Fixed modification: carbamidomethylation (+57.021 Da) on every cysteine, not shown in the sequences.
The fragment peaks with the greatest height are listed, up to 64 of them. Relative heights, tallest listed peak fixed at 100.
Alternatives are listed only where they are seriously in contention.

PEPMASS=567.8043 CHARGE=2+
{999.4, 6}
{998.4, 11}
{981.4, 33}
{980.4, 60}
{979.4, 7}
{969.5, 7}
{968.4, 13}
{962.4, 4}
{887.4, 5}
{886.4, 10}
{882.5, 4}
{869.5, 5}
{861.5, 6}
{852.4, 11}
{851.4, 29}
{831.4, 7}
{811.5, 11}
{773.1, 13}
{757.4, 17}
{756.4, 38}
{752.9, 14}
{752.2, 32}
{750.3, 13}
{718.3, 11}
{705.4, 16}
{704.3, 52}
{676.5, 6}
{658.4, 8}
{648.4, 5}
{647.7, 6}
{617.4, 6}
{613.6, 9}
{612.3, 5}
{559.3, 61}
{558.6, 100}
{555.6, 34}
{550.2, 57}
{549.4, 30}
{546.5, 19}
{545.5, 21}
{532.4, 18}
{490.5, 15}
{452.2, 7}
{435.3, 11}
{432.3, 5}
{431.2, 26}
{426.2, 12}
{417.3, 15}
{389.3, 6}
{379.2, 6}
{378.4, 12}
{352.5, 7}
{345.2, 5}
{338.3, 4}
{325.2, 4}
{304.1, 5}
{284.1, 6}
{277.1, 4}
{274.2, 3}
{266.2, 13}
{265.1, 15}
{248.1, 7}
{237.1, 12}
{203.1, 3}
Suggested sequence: R(+10)HLTGEFEK(+8)
Confidence: 99%
Alternative assignments: none
PTMs: a heavy SILAC label on R1 and a heavy SILAC label on K9
Chemical formula: C37[13C]12H77N9[15N]6O15
Monoisotopic mass: 1133.5948 Da
Matched intensity: 41%
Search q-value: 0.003
Protein match: GTP-binding nuclear protein Ran (RAN, P62826)
Residues: 29-37
Order not shown by the fragments: G5-E6
Fragment ions:
{999.4, 6} <none>
{998.4, 11} <none>
{981.4, 33} <b8 M+1>
{980.4, 60} <b8>
{979.4, 7} <none>
{969.5, 7} <y8 M+1>
{968.4, 13} <y8>
{962.4, 4} <b8-H2O>
{887.4, 5} <none>
{886.4, 10} <none>
{882.5, 4} <none>
{869.5, 5} <none>
{861.5, 6} <none>
{852.4, 11} <b7 M+1>
{851.4, 29} <b7>
{831.4, 7} <y7>
{811.5, 11} <none>
{773.1, 13} <none>
{757.4, 17} <none>
{756.4, 38} <none>
{752.9, 14} <none>
{752.2, 32} <none>
{750.3, 13} <none>
{718.3, 11} <y6>
{705.4, 16} <b6 M+1>
{704.3, 52} <b6>
{676.5, 6} <none>
{658.4, 8} <none>
{648.4, 5} <none>
{647.7, 6} <none>
{617.4, 6} <y5>
{613.6, 9} <none>
{612.3, 5} <none>
{559.3, 61} <none>
{558.6, 100} <parent-H2O++>
{555.6, 34} <none>
{550.2, 57} <none>
{549.4, 30} <none>
{546.5, 19} <none>
{545.5, 21} <none>
{532.4, 18} <none>
{490.5, 15} <none>
{452.2, 7} <none>
{435.3, 11} <none>
{432.3, 5} <y3 M+1>
{431.2, 26} <y3>
{426.2, 12} <b7++>
{417.3, 15} <b3>
{389.3, 6} <a3>
{379.2, 6} <none>
{378.4, 12} <none>
{352.5, 7} <none>
{345.2, 5} <none>
{338.3, 4} <none>
{325.2, 4} <none>
{304.1, 5} <b2>
{284.1, 6} <y2>
{277.1, 4} <none>
{274.2, 3} <none>
{266.2, 13} <none>
{265.1, 15} <none>
{248.1, 7} <none>
{237.1, 12} <none>
{203.1, 3} <none>

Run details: Species of origin: Homo sapiens. Sample details: strain: 293T; material: cell lysate; extract: streptavidin affinity purification. Enzyme: trypsin. Spectra were acquired on LTQ Orbitrap Velos. Expect fragment mass errors of up to 0.5 m/z.